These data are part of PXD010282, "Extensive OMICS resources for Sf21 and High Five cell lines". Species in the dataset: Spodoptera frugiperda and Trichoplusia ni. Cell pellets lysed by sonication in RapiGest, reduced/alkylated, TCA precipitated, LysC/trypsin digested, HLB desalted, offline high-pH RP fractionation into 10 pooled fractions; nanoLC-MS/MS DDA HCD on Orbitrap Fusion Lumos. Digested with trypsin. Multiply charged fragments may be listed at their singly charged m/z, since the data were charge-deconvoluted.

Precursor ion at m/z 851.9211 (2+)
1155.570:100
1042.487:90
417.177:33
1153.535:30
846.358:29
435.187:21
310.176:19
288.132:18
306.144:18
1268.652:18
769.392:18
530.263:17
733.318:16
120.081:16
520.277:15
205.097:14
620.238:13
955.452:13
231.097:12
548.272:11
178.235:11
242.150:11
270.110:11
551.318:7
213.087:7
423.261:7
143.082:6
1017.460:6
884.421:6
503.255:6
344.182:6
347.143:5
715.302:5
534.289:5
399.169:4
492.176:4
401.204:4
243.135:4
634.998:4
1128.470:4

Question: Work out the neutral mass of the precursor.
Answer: Neutral mass: 1701.828 Da; formula: (m/z − 1.00728) × 2.

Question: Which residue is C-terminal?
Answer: K, lysine.

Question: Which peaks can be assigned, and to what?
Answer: immonium F 120.081, b2 205.097, TE-H2O internal 213.087, TE internal 231.097, QI internal 242.150, EI internal 243.135, b3-H2O 288.132, b3 306.144, y2 310.176, TEI internal 344.182, GTEI internal 401.204, b4-H2O 417.177, y3 423.261, b4 435.187, a5 520.277, b5-H2O 530.263, y4-NH3 534.289, b5 548.272, y4 551.318, y6 769.392, y7 884.421, y8 955.452, y9 1042.487, y10 1155.570, y11 1268.652

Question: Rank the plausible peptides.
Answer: FGTEIISADSMQIYK [very strong]

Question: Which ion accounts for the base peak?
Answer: It is y10 at m/z 1155.570: the last 10 residues (ISADSMQIYK), charge 1+.

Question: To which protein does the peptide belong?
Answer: tRNA dimethylallyltransferase (LOC113497756, A0A7E5VY96, Trichoplusia ni), residues 35 to 49.